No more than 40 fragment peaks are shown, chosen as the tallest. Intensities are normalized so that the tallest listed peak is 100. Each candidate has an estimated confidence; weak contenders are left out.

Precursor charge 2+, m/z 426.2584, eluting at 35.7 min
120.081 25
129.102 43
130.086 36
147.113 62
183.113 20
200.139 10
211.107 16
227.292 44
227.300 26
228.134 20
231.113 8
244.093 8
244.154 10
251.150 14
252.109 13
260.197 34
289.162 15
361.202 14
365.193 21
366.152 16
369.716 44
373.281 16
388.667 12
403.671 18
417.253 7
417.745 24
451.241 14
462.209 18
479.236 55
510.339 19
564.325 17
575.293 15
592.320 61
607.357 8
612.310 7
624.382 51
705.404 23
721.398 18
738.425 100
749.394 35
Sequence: LNNHILK - high, 99%
PTMs: none | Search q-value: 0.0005 | Protein match: Transforming growth factor-beta-induced protein ig-h3 (TGFBI, Q15582) | Residues: 307-313
Assignments: y1 147.113, y2 260.197, y3 373.281, y4 510.339, y5 624.382, y6 738.425, y6(2+) 369.716, b2 228.134, b4 479.236, b5 592.320, b6 705.404, y1-18 129.102, y1-17 130.086, y5-17 607.357, y6-17 721.398, y6-17(2+) 361.202, b2-17 211.107, b4-17 462.209, b4-18(2+) 231.113, b5-17 575.293, a2 200.139, a4 451.241, a5 564.325, precursor-18(2+) 417.253, precursor-17(2+) 417.745, internal HI 251.150, internal NH 252.109, internal NHI 365.193, internal NNH 366.152

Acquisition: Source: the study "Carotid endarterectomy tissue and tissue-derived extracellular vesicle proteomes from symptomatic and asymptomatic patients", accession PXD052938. The sample derives from Homo sapiens. Carotid endarterectomy specimens from symptomatic and asymptomatic patients were dissected into the maximally diseased plaque zone and adjacent marginal zones. Extracellular vesicles were isolated from each region and profiled by label-free proteomics alongside a subset of intact tissues. The aim is to see how the plaque vesicle proteome differs by symptom status and tissue region. Tissue was pulverised and extracted in RIPA buffer. EVs were isolated by collagenase digestion, size exclusion chromatography and density gradient ultracentrifugation. Digestion used the PreOmics iST kit (Lys-C/trypsin). Label-free LC-MS/MS was run on an Orbitrap Exploris 480. The digesting enzyme was trypsin. Precursors were fragmented using HCD; instrument: Orbitrap Exploris 480.